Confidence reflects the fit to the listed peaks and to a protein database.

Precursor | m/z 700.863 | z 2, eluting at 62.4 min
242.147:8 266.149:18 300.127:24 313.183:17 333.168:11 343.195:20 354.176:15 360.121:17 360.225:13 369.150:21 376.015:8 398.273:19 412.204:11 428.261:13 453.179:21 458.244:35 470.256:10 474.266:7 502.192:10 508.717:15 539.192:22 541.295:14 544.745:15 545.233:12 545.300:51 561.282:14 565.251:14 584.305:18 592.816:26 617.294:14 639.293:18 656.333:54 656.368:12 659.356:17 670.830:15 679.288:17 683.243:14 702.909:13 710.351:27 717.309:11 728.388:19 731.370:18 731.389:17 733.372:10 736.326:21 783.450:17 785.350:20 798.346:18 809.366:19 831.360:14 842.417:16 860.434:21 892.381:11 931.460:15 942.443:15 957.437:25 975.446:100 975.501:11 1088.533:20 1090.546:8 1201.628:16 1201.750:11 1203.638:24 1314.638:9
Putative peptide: AQLLDEWANNVK - 99%
Modified residues: none
Formula: C62H97N17O20
Cleavages seen: 8 of 11
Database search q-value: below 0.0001
Order not fixed by the main ion series: A1-Q2, N10-K12
Annotation: y3 360.225; y4 474.266; y5 545.300; y6 731.389; y7 860.434; y8 975.446; y9 1088.533; y10 1201.628; b3 313.183; b5 541.295; y3-NH3 343.195; y7-H2O 842.417; y8-H2O 957.437; y11-H2O++ 656.333; internal ANN 300.127; internal QLLD 470.256; internal DEWA 502.192

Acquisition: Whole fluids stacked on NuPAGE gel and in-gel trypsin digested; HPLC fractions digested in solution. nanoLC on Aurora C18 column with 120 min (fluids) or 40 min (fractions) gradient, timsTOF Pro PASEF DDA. Protease used: trypsin. Which instrument? timsTOF Pro.